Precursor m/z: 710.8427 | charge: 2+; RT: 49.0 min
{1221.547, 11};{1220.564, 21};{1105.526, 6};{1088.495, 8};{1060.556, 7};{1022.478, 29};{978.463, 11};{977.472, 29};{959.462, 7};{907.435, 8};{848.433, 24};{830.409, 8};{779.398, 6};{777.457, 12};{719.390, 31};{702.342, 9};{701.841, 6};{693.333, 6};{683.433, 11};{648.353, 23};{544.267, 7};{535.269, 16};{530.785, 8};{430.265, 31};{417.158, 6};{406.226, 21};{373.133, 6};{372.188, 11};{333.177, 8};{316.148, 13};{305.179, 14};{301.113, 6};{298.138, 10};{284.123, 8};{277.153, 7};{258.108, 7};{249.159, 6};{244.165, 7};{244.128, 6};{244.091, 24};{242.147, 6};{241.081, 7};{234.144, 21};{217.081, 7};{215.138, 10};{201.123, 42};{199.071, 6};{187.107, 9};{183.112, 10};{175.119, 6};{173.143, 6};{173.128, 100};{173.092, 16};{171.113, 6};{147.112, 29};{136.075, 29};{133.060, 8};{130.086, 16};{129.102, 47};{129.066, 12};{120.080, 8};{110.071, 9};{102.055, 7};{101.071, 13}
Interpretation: SLDQEQ[Deamidated]ALETASK
Confidence: secure, 99%
Molecular formula: C58H97N15O26 | Explained intensity: 63% | Neutral mass: 1419.671 Da
Fragment ions: imm. Q = 101.071; imm. E = 102.055; y1-H2O = 129.102; y1-NH3 = 130.086; y1 = 147.112; internal TA = 173.092; a2 = 173.128; b2-H2O = 183.112; b2 = 201.123; y2 = 234.144; internal DQ = 244.091; internal QE = 258.108; b3-H2O = 298.138; y3 = 305.179; b3 = 316.148; internal DQE = 373.133; y4 = 406.226; y5 = 535.269; y10-H2O++ = 544.267; y6 = 648.353; precursor-H2O++ = 701.841; precursor-H2O++ isotope = 702.342; y7 = 719.390; y8 = 848.433; y9-H2O = 959.462; y9 = 977.472; y10-NH3 = 1088.495; y10 = 1105.526; y11 = 1220.564

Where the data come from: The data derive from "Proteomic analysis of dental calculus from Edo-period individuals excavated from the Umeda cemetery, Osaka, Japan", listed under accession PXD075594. The sample: organism: Homo sapiens; material: dental calculus (archaeological). The protease used was trypsin. Spectra were recorded on Q Exactive Plus using HCD fragmentation.